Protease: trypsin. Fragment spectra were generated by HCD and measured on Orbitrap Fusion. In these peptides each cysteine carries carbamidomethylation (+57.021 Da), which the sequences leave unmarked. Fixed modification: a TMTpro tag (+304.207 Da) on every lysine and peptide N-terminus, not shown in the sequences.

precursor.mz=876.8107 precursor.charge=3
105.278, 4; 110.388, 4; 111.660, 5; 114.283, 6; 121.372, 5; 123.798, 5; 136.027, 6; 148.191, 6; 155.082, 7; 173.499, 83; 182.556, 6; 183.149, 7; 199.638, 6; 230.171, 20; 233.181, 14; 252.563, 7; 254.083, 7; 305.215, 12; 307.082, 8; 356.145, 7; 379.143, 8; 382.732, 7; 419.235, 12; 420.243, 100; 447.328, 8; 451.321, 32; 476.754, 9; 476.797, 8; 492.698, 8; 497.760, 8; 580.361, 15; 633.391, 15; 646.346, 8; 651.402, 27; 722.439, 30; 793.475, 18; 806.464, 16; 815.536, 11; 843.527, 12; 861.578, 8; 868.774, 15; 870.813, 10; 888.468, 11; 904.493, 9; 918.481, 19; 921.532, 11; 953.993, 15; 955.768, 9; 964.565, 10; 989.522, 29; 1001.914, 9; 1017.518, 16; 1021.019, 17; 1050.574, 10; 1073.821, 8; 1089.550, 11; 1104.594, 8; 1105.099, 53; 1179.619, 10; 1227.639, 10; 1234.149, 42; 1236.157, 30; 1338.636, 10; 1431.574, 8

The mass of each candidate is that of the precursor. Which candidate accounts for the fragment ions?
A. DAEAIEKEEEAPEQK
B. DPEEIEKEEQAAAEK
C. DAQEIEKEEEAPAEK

Candidate B: DPEEIEKEEQAAAEK.

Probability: 99%
Peak labels: 451.321 y1 | 580.361 y2 | 651.402 y3 | 722.439 y4 | 793.475 y5 | 921.532 y6 | 1050.574 y7 | 1179.619 y8 | 806.464 y9²⁺ | 1105.099 y14²⁺ | 420.243 b1 | 646.346 b3 | 888.468 b5 | 1017.518 b6 | 918.481 b10²⁺ | 953.993 b11²⁺ | 989.522 b12²⁺ | 1089.550 b14²⁺ | 633.391 y3-H2O | 870.813 precursor-H2O³⁺ | 356.145 internal PEE | 305.215 tag ion